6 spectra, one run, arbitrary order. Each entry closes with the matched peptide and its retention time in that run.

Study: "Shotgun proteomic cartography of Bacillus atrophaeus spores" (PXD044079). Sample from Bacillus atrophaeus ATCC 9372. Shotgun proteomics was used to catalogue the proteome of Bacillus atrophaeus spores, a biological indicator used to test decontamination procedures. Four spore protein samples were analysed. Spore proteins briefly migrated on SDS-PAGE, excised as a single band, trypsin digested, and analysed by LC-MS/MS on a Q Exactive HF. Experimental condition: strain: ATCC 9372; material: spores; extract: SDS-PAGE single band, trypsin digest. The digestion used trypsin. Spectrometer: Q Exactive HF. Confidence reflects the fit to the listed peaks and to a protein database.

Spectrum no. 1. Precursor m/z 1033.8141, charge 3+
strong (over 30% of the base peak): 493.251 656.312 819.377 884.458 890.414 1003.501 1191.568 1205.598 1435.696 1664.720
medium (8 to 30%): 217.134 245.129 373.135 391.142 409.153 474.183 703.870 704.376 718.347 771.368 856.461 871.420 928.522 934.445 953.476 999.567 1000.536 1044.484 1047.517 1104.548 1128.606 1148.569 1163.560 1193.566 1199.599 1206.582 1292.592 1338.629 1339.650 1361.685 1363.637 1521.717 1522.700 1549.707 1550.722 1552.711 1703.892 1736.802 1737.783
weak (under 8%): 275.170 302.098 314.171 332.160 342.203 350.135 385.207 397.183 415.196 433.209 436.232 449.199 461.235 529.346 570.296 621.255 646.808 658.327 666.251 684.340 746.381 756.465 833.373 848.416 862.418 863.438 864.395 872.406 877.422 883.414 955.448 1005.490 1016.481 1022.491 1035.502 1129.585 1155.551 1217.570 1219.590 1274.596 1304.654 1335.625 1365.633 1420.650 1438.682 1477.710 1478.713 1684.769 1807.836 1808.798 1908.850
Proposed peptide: IRNGENSIC[Carbamidomethyl]FTAGEDPFSTIAYYGFNR (confidence 0.99)
Peaks accounted for:
- internal-PF-CO, 217.134
- internal-PF, 245.129
- internal-GED, 302.098
- internal-PFS, 332.160
- internal-AGED, 373.135
- internal-C[Carbamidomethyl]FT-H2O, 391.142
- internal-C[Carbamidomethyl]FT, 409.153
- internal-PFST, 433.209
- y3, 436.232
- y4, 493.251
- b5, 570.296
- b11^2+, 646.808
- y5, 656.312
- b6, 684.340
- y12^2+, 718.347
- b7, 771.368
- y6, 819.377
- a8, 856.461
- b16-H2O^2+, 872.406
- b8, 884.458
- y7, 890.414
- y8, 1003.501
- b9, 1044.484
- y9, 1104.548
- a10, 1163.560
- b10, 1191.568
- b11-H2O, 1274.596
- b11, 1292.592
- y11, 1338.629
- b12, 1363.637
- b13, 1420.650
- y12, 1435.696
- a14, 1521.717
- b14, 1549.707
- y13, 1550.722
- b15, 1664.720
- y15, 1736.802
- y16, 1807.836
- b17, 1908.850
RT (min): 112.5

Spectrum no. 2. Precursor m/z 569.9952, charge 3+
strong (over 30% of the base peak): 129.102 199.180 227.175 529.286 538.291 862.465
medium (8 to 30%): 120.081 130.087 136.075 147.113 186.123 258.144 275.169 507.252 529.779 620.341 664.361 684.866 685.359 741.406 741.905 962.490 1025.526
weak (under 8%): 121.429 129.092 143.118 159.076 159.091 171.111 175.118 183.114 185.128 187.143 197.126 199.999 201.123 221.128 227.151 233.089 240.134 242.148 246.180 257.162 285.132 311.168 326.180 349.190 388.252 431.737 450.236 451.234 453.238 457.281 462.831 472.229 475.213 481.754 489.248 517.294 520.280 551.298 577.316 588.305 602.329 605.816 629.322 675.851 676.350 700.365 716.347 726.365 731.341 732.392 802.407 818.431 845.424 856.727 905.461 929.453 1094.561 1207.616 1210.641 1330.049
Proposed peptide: LLLGTGKYPTFEIQK (confidence 0.99)
Peaks accounted for:
- imm(F), 120.081
- y1-H2O, 129.102
- y1-NH3, 130.087
- imm(Y), 136.075
- internal-LG-CO, 143.118
- y1, 147.113
- internal-GT, 159.076
- internal-LG, 171.111
- internal-GK, 186.123
- a2, 199.180
- b2, 227.175
- internal-IQ, 242.148
- y2-H2O, 257.162
- y2-NH3, 258.144
- y2, 275.169
- y3, 388.252
- y7^2+, 431.737
- internal-TGKY, 450.236
- y4, 517.294
- y9^2+, 577.316
- y10^2+, 605.816
- y5, 664.361
- y12-H2O^2+, 675.851
- y12-NH3^2+, 676.350
- y12^2+, 684.866
- y13-H2O^2+, 732.392
- y13^2+, 741.406
- y13^2+ 13C, 741.905
- y7-NH3, 845.424
- y7, 862.465
- y8, 1025.526
- y10, 1210.641
RT (min): 90.6

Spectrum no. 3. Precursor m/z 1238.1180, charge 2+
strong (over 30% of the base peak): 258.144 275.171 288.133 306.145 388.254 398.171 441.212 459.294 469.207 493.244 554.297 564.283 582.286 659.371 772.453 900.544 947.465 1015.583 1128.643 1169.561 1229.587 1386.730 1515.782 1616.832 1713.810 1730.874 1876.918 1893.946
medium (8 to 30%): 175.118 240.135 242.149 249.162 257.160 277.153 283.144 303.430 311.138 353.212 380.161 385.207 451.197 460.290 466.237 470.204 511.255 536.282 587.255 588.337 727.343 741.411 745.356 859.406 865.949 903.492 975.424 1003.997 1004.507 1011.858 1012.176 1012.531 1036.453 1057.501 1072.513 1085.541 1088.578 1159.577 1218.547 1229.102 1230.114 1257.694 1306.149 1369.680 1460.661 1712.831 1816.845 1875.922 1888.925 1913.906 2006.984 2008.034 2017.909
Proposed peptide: ASFYLYNTEEEIDKLAEALQK (confidence 0.99)
Peaks accounted for:
- internal-LQ, 242.149
- y2-H2O, 257.160
- y2-NH3, 258.144
- y2, 275.171
- internal-YL, 277.153
- internal-FY-CO, 283.144
- b3-H2O, 288.133
- b3, 306.145
- internal-FY, 311.138
- internal-SFY-H2O, 380.161
- internal-LAEA, 385.207
- y3, 388.254
- internal-SFY, 398.171
- a4, 441.212
- b4-H2O, 451.197
- y4, 459.294
- b4, 469.207
- internal-SFYL, 511.255
- a5, 554.297
- b5-H2O, 564.283
- b5, 582.286
- y5, 588.337
- y6, 659.371
- b6-H2O, 727.343
- b6, 745.356
- y7, 772.453
- b7, 859.406
- y15^2+, 865.949
- y8, 900.544
- y16^2+, 947.465
- y9, 1015.583
- y18^2+, 1085.541
- y10, 1128.643
- b10, 1218.547
- prec-H2O^2+, 1229.102
- prec-NH3^2+, 1229.587
- y11, 1257.694
- y12, 1386.730
- b12, 1460.661
- y13, 1515.782
- y14, 1616.832
- y15, 1730.874
- b15, 1816.845
- y16-H2O, 1875.922
- y16-NH3, 1876.918
- y16, 1893.946
RT (min): 117.0

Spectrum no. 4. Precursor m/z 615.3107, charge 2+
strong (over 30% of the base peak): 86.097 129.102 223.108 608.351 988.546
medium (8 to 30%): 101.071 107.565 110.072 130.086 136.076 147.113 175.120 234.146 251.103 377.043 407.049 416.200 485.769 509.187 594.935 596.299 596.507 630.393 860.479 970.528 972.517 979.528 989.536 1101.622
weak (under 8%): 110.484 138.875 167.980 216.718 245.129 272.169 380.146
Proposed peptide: SYEEIPGHGIK (confidence 0.99)
Peaks accounted for:
- imm(L/I), 86.097
- imm(H), 110.072
- y1-H2O, 129.102
- y1-NH3, 130.086
- imm(Y), 136.076
- y1, 147.113
- a2, 223.108
- b2, 251.103
- b3, 380.146
- b4, 509.187
- y6, 608.351
- y9, 979.528
Apparently also in the isolation window: KIQTETQLLR, charge 2, m/z 615.36; its peaks: y1 175.120, y5 630.393, y7 860.479, y8 988.546, y9 1101.622
RT (min): 42.1

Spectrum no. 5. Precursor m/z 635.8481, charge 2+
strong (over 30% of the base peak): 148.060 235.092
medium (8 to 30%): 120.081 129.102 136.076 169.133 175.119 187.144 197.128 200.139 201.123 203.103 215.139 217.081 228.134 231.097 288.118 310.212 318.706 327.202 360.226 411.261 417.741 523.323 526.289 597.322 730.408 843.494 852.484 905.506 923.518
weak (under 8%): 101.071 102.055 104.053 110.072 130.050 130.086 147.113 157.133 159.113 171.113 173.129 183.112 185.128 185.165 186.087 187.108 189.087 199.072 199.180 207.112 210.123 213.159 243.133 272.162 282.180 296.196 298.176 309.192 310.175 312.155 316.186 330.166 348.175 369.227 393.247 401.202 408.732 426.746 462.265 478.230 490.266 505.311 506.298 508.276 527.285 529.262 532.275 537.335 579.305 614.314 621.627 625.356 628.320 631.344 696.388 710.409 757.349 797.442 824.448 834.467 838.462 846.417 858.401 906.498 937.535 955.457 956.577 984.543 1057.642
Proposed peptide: QVVPVLTDAISE (confidence 0.99)
Peaks accounted for:
- a1, 101.071
- imm(E), 102.055
- y1-H2O, 130.050
- y1, 148.060
- a2, 200.139
- b2-H2O, 210.123
- y2-H2O, 217.081
- b2, 228.134
- y2, 235.092
- internal-AIS, 272.162
- internal-TDA, 288.118
- internal-VVP, 296.196
- b3-H2O, 309.192
- b3-NH3, 310.175
- internal-PVL, 310.212
- b3, 327.202
- y3-H2O, 330.166
- y3, 348.175
- y4-H2O, 401.202
- internal-PVLT, 411.261
- b5-H2O, 505.311
- b5-NH3, 506.298
- b5, 523.323
- internal-PVLTD, 526.289
- internal-PVLTDA, 597.322
- b8-H2O, 834.467
- b8, 852.484
- b9-H2O, 905.506
- b9-NH3, 906.498
- b9, 923.518
RT (min): 111.5

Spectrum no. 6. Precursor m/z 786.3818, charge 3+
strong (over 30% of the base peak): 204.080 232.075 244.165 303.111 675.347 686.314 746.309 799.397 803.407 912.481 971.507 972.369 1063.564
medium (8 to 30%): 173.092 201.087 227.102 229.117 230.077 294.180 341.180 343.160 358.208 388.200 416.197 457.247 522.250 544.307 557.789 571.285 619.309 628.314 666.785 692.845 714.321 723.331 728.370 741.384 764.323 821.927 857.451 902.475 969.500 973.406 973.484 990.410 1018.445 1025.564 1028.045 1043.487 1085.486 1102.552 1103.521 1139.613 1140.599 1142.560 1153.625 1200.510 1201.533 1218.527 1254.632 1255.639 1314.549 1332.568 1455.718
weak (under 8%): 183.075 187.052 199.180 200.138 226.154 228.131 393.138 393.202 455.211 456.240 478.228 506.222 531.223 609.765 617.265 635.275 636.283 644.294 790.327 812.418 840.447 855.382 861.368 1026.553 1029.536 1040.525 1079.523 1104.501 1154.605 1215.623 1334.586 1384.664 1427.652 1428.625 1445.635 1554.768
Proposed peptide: EAYDREPELDNLLLDNYFK (confidence 0.99)
Peaks accounted for:
- a2, 173.092
- b2-H2O, 183.075
- b2, 201.087
- internal-EP, 227.102
- internal-LD, 229.117
- internal-DN, 230.077
- y2, 294.180
- internal-LDN, 343.160
- internal-DNY, 393.138
- internal-PELD, 455.211
- y3, 457.247
- internal-LDNY, 506.222
- y4, 571.285
- b10^2+, 609.765
- b5-H2O, 617.265
- y10-NH3^2+, 619.309
- b5, 635.275
- b11^2+, 666.785
- y11-H2O^2+, 675.347
- y5, 686.314
- b12-H2O^2+, 714.321
- b12^2+, 723.331
- b6-H2O, 746.309
- b6, 764.323
- y6, 799.397
- b7, 861.368
- y7, 912.481
- b8, 990.410
- y8, 1025.564
- b9-H2O, 1085.486
- y9, 1139.613
- b10-H2O, 1200.510
- b10, 1218.527
- y10, 1254.632
- b11-H2O, 1314.549
- b11, 1332.568
- b12-H2O, 1427.652
- b12-NH3, 1428.625
- b12, 1445.635
Apparently also in the isolation window: C[Carbamidomethyl]AAIDLAGRDVLEAVQMSVNPK, charge 3, m/z 786.41; its peaks: b2 232.075, y2 244.165, b3 303.111, y3 358.208, b4 416.197, b5 531.223, y5 544.307, y7 803.407, y8 902.475, b10 1043.487, y10 1102.552, b11 1142.560, b12 1255.639, b14 1455.718
RT (min): 112.8